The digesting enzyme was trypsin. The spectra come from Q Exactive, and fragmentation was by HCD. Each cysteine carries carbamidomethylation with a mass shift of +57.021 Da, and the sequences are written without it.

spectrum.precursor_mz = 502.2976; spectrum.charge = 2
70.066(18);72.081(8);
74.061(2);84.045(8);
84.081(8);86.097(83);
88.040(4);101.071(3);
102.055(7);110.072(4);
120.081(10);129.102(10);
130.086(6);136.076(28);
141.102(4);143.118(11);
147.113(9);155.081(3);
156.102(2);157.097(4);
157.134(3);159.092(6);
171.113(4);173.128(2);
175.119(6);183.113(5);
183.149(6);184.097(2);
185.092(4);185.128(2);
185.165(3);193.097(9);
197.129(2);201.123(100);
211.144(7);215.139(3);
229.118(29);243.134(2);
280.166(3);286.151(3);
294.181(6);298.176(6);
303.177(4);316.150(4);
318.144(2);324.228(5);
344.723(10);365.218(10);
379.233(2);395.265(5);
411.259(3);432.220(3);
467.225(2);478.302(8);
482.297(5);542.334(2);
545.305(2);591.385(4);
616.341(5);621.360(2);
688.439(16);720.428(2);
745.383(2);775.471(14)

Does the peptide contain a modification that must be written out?
No, none.

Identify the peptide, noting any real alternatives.
DLSPLLAFK
Confidence in the match: 99%

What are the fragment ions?
201.123 is a2+; 86.097 is Imm-L/I; 229.118 is b2+; 70.066 is Imm-P; 688.439 is y6+; 775.471 is y7+; 344.723 is y6++; 120.081 is Imm-F; 129.102 is y1-H2O+; 365.218 is y3+; 147.113 is y1+; 478.302 is y4+; 84.081 is Imm-K-NH3; 211.144 is PL internal; 294.181 is y2+; 183.149 is PL-CO internal; 130.086 is y1-NH3+; 298.176 is LSP internal; 324.228 is PLL internal; 395.265 is PLLA internal; 591.385 is y5+; 88.040 is a1+; 157.097 is SP-CO internal; 316.150 is b3+; 185.092 is SP internal; 411.259 is LSPL internal; 157.134 is LA-CO internal; 280.166 is LSP-H2O internal; 185.128 is LA internal; 621.360 is b6-H2O+; 542.334 is PLLAF internal; 379.233 is y7-H2O++

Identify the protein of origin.
Phosphoglucosamine mutase (glmM, F4LU02, Tepidanaerobacter acetatoxydans), residues 18 to 26.

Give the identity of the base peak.
That peak, m/z 201.123, is a2+: the first 2 residues (DL), charge 1+, minus CO.

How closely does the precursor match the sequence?
The calculated m/z is 502.2948, so the error is +5.6 ppm.